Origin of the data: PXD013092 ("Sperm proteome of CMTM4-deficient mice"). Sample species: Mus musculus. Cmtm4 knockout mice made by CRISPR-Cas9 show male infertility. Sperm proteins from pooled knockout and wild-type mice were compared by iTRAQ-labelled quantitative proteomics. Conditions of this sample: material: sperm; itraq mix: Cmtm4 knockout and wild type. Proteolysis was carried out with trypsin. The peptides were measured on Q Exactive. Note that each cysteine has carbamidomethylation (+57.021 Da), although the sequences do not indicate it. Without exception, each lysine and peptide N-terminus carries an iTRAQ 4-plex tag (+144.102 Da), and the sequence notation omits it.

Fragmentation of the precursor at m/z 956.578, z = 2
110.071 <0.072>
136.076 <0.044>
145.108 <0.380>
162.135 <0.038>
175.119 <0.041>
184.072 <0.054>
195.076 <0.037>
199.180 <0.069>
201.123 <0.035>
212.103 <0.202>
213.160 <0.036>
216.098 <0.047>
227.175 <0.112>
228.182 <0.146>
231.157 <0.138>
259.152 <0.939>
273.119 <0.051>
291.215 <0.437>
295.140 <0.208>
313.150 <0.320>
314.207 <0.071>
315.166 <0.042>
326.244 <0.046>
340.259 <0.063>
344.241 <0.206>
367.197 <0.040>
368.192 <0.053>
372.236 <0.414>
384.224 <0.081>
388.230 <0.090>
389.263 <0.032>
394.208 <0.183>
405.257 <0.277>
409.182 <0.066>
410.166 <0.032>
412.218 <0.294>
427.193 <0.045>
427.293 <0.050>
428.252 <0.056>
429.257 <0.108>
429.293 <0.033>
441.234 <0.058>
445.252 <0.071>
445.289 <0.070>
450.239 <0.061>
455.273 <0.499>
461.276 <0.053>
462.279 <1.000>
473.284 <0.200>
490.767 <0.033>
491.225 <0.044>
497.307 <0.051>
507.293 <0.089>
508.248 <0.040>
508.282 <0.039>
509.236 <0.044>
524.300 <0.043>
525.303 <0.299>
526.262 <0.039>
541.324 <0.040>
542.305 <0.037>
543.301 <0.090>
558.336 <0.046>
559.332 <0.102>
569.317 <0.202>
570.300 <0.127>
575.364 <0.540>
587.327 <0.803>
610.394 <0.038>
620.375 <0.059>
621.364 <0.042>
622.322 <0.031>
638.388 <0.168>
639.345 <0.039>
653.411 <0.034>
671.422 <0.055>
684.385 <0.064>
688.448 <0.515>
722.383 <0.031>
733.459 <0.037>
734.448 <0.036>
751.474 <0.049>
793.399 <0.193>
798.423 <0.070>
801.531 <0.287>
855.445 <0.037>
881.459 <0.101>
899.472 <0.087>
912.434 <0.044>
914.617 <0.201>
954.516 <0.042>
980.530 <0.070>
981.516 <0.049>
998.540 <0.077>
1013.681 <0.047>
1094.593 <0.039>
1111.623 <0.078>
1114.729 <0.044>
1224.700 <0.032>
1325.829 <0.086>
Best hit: NLTNPNTVIILIGNK (99%)
Elemental formula: C80[13C]6H150N22[15N]2O24; Cleavages seen: 14 of 14; Protein: Ras-related protein Rab-14 (Rab14, Q91V41); Residues: 111-125
Peak assignments:
  462.279 y3
  259.152 b1
  587.327 b4
  575.364 y4
  688.448 y5
  455.273 b3-H2O
  291.215 y1
  372.236 b2
  145.108 cleaved tag
  313.150 int(TNP)
  525.303 int(PNTVI)
  412.218 int(PNTV)
  801.531 y6
  405.257 y2
  295.140 int(TNP-H2O)
  344.241 a2
  212.103 int(NP)
  569.317 b4-H2O
  914.617 y7
  473.284 b3
  638.388 int(PNTVII)
  231.157 a1
  570.300 b4-NH3
  227.175 int(II)
  559.332 a4
  881.459 b7-H2O
  388.230 y2-NH3
  899.472 b7
  1325.829 y11
  1111.623 b9
  998.540 b8
  314.207 int(TVI)
  445.252 y3-NH3
  980.530 b8-H2O
  445.289 a3
  798.423 b6
  199.180 int(II-CO)
  684.385 b5
  340.259 int(IIL)
  428.252 int(NTVI)
  671.422 y5-NH3
  427.293 int(TVII)
  981.516 b8-NH3
  216.098 int(TN)
  1013.681 y8
  326.244 int(VII)
  558.336 y4-NH3
  427.193 int(TNPN)
  1114.729 y9
  315.166 int(NTV)
  1094.593 b9-NH3
  213.160 int(VI)
  201.123 int(TV)
  1224.700 b10